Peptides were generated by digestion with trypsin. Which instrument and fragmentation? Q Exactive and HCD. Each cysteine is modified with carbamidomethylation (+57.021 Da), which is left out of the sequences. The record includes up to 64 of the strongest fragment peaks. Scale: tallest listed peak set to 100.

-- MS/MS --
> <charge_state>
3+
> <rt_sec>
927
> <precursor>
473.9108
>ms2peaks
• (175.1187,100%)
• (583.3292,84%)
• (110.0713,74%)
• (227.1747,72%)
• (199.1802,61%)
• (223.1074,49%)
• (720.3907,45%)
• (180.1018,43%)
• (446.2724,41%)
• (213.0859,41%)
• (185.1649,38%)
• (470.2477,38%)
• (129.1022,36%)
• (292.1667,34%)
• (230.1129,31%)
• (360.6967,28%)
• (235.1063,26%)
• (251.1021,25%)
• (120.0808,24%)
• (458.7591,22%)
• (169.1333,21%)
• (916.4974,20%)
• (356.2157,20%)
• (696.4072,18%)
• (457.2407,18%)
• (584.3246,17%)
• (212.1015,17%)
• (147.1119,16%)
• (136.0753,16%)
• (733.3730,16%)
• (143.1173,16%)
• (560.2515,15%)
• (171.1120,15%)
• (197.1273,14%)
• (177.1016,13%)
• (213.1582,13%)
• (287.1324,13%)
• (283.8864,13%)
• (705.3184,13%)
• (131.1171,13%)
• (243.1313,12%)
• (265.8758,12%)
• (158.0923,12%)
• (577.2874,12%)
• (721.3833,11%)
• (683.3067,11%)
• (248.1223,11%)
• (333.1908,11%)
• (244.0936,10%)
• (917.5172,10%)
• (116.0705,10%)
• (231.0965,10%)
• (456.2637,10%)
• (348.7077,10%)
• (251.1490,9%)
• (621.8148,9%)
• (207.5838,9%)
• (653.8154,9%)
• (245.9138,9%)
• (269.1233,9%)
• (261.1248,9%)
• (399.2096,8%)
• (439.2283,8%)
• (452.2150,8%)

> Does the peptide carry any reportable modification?
Yes, the peptide bears oxidation on M2.

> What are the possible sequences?
- LM(+15.99)ENPVHLASHR | 99%

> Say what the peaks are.
110.0713 imm H; 158.0923 y1-17; 175.1187 y1; 197.1273 b2-64; 261.1248 b2; 292.1667 y5^2+; 360.6967 y6^2+; 399.2096 y3; 458.7591 y8^2+; 470.2477 y4; 583.3292 y5; 621.8148 y11-64^2+; 653.8154 y11^2+; 683.3067 b6-17; 720.3907 y6; 916.4974 y8

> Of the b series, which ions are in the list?
b2.

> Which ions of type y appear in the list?
y1, y3, y4, y5, y6, y8 and y11.

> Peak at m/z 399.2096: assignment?
m/z 399.2096 is y3: the last 3 residues (SHR), charge 1+.

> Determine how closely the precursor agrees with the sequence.
Calculation gives m/z 473.9102, hence an error of +1.2 ppm.